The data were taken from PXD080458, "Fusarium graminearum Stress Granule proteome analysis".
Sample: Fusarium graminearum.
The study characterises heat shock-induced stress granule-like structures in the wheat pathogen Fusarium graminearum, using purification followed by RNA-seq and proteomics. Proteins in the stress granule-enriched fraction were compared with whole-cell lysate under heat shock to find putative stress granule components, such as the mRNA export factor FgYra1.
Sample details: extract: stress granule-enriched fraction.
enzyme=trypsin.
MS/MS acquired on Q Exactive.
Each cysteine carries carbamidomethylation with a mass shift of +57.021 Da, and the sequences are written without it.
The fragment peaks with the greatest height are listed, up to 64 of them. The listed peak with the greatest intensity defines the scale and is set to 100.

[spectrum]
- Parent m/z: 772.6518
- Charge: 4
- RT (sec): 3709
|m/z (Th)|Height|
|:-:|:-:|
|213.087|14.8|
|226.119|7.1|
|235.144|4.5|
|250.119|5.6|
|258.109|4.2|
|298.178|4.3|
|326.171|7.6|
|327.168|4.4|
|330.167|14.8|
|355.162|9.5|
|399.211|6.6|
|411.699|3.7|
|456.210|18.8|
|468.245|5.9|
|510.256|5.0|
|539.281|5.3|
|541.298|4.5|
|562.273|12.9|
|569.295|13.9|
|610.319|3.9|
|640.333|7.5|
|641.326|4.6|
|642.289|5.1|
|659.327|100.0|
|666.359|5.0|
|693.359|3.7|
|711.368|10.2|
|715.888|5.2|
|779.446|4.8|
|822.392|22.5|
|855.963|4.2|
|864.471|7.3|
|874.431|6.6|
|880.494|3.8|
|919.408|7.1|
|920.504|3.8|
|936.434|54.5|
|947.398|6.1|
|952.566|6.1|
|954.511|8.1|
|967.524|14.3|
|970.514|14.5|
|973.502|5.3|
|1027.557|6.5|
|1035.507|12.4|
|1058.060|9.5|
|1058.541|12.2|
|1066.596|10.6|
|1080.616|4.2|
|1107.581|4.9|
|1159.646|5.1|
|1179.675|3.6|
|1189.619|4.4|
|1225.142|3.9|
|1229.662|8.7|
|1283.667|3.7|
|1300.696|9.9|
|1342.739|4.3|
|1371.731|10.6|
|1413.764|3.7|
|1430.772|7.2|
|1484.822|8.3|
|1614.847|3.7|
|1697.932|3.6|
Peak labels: 213.087: int(PD), 226.119: int(PQ), 258.109: int(QE), 298.178: int(PSI), 326.171: int(IPD), 327.168: b3, 330.167: y5++, 355.162: int(PQE), 399.211: y3, 411.699: y6++, 456.210: b4, 468.245: int(PQEI), 510.256: int(PSIPD), 539.281: int(PQEIA), 541.298: a5, 562.273: y4, 569.295: b5, 610.319: int(PQEIAA), 640.333: b6, 659.327: y5, 693.359: b7-H2O, 711.368: b7, 715.888: b13++, 822.392: y6, 855.963: b16-NH3++, 864.471: b16++, 874.431: b8, 919.408: y7-NH3, 936.434: y7, 970.514: b18++, 973.502: b9, 1035.507: y8, 1058.060: y18++, 1107.581: y19++, 1430.772: b13, 1614.847: b15
Candidate: TPQEIAAYVSTLRPSIPDIVNYPYSHR - 0.99
Chemical formula: C140H215N37O42 | Calculated monoisotopic mass: 3086.5825 Da | Mass error: -1.4 ppm | Cleavages seen: 17 of 26 | From protein: Cytochrome b561 domain-containing protein (FUG_LOCUS35118, A0A4E9D2Q4) | Residues: 877-903 | Order taken from the database: T1-Q3, S10-R13, P14-S15, P17-D18, S25-R27